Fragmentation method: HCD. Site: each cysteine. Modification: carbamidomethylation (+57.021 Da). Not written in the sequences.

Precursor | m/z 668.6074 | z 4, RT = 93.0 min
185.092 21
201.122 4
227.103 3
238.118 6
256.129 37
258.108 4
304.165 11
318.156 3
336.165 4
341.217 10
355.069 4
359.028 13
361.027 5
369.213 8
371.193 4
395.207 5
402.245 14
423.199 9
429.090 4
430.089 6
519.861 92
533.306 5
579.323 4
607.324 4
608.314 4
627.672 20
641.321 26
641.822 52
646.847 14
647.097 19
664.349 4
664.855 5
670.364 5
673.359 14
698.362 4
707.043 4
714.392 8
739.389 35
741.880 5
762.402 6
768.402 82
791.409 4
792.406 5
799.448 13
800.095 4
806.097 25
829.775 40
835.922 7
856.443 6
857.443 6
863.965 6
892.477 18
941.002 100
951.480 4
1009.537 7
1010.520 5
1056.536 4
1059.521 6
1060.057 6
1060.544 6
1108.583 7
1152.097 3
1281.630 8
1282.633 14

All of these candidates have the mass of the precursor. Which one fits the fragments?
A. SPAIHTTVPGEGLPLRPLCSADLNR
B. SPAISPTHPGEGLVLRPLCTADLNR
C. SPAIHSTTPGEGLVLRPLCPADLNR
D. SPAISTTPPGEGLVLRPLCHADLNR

The peptide is SPAISPTHPGEGLVLRPLCTADLNR (B).

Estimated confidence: near certain
Annotated peaks:
m/z 402.245: y_3
m/z 1059.521: y_9
m/z 608.314: y_10++
m/z 664.855: y_11++
m/z 714.392: y_12++
m/z 799.448: y_14++
m/z 863.965: y_15++
m/z 892.477: y_16++
m/z 941.002: y_17++
m/z 627.672: y_17+++
m/z 1009.537: y_18++
m/z 673.359: y_18+++
m/z 1060.057: y_19++
m/z 707.043: y_19+++
m/z 1108.583: y_20++
m/z 739.389: y_20+++
m/z 1152.097: y_21++
m/z 768.402: y_21+++
m/z 806.097: y_22+++
m/z 829.775: y_23+++
m/z 646.847: y_24++++
m/z 185.092: b_2
m/z 256.129: b_3
m/z 369.213: b_4
m/z 791.409: b_8
m/z 238.118: b_3-H2O
m/z 341.217: a_4
m/z 664.349: prec-NH3++++
m/z 201.122: int. IS
m/z 318.156: int. PTH-H2O
m/z 336.165: int. PTH
m/z 423.199: int. SPTH
m/z 647.097: y_24++++ iso1